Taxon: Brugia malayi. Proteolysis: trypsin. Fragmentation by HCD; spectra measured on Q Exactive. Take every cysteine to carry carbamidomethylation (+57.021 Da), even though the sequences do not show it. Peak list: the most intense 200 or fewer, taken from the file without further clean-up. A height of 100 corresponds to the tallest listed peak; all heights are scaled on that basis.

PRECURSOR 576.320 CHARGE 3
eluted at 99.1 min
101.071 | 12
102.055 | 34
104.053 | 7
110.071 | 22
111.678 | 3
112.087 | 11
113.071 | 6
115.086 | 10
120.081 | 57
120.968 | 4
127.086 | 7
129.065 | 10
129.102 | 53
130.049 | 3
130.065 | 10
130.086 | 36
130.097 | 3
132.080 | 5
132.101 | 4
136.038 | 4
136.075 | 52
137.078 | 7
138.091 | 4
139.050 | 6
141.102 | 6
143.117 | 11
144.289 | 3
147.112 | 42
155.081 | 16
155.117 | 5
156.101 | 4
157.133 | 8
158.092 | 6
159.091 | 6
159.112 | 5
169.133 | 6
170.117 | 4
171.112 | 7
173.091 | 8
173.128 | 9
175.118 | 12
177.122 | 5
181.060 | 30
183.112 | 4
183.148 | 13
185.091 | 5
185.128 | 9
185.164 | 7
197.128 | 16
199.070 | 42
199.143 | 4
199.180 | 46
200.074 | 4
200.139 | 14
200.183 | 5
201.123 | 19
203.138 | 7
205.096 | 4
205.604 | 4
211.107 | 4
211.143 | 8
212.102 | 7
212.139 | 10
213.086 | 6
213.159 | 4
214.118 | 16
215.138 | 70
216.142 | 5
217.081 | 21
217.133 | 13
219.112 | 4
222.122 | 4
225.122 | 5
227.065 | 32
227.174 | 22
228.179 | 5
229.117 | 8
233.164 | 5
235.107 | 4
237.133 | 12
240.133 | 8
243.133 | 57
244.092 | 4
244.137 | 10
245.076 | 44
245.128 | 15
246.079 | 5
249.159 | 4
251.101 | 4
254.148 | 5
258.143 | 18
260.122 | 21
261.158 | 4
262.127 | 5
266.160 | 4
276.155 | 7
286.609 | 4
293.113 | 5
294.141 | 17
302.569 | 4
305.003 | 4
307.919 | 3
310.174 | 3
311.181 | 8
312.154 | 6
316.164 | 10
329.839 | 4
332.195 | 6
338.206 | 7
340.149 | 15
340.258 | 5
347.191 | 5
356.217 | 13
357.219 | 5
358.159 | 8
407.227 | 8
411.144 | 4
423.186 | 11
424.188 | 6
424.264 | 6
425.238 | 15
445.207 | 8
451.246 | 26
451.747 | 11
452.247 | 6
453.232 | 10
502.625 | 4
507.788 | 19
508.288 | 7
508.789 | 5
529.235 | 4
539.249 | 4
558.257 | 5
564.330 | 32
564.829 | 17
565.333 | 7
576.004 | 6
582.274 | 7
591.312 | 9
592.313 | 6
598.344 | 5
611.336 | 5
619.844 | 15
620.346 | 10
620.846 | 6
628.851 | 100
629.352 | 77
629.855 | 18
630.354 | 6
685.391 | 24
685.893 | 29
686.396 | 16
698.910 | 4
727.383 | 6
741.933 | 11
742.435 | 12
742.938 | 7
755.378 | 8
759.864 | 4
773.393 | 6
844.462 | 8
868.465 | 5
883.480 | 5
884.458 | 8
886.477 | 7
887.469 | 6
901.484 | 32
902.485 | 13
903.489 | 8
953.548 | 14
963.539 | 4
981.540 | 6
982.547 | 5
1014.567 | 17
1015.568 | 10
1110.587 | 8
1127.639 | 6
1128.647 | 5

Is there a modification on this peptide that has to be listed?
No reportable modification.

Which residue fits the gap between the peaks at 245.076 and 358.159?
Delta = 113.083; match: leucine or isoleucine (L/I) (residue mass 113.084).

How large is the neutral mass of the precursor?
Evaluating 3 × (m/z − 1.00728) gives 1725.938 Da.

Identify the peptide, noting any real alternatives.
- EDLIELLGPRPFAEK, 99%

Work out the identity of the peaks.
147.112 [y1], 276.155 [y2], 347.191 [y3], 591.312 [y5], 844.462 [y7], 901.484 [y8], 451.246 [y8 2+], 1014.567 [y9], 507.788 [y9 2+], 564.330 [y10 2+], 628.851 [y11 2+], 685.391 [y12 2+], 741.933 [y13 2+], 245.076 [b2], 358.159 [b3], 883.480 [b8], 129.102 [y1-H2O], 130.086 [y1-NH3], 258.143 [y2-H2O], 884.458 [y8-NH3], 619.844 [y11-H2O 2+], 227.065 [b2-H2O], 340.149 [b3-H2O], 453.232 [b4-H2O], 582.274 [b5-H2O], 102.055 [a1], 217.081 [a2], 311.181 [internal-GPR], 316.164 [internal-PFA], 338.206 [internal-LIE-H2O], 356.217 [internal-LIE], 424.264 [internal-LGPR], 445.207 [internal-PFAE], 112.087 [imm. R-NH3], 120.081 [imm. F], 246.079 [b2 iso1], 357.219 [internal-LIE iso1], 451.747 [y8 2+ iso1], 452.247 [y8 2+ iso2], 508.288 [y9 2+ iso1], 508.789 [y9 2+ iso2], 564.829 [y10 2+ iso1], 565.333 [y10 2+ iso2], 592.313 [y5 iso1], 620.346 [y11-H2O 2+ iso1], 620.846 [y11-H2O 2+ iso2], 629.352 [y11 2+ iso1], 629.855 [y11 2+ iso2], 630.354 [y11 2+ iso3], 685.893 [y12 2+ iso1], 686.396 [y12 2+ iso2], 742.435 [y13 2+ iso1], 742.938 [y13 2+ iso2], 902.485 [y8 iso1], 903.489 [y8 iso2], 1015.568 [y9 iso1]

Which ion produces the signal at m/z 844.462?
That's y7 at m/z 844.462, in other words the last 7 residues (PRPFAEK), charge 1+.

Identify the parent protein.
BMA-SPG-7, isoform d (bma-spg-7, A0A0I9NBH9), residues 761 to 775.